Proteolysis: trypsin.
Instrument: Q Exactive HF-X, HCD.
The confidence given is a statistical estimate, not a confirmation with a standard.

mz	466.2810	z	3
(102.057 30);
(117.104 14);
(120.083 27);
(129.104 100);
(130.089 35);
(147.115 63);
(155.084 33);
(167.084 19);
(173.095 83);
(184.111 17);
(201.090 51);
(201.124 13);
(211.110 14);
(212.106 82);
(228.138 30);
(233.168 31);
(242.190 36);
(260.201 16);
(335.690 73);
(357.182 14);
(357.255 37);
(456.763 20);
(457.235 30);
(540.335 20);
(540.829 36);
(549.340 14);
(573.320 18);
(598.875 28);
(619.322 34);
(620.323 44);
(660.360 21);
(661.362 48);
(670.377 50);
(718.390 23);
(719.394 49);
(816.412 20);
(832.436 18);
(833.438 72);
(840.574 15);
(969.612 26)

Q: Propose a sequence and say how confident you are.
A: {"AEVQEIEKLPLK": 0.99}

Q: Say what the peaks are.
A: 102.057 = immonium E, 129.104 = y1-H2O, 130.089 = y1-NH3, 147.115 = y1, 173.095 = a2, 201.090 = b2, 242.190 = y2-H2O, 260.201 = y2, 357.182 = internal EVQ, 357.255 = y3, 540.335 = y9-H2O²⁺, 540.829 = y9-NH3²⁺, 549.340 = y9²⁺, 598.875 = y10²⁺, 840.574 = y7, 969.612 = y8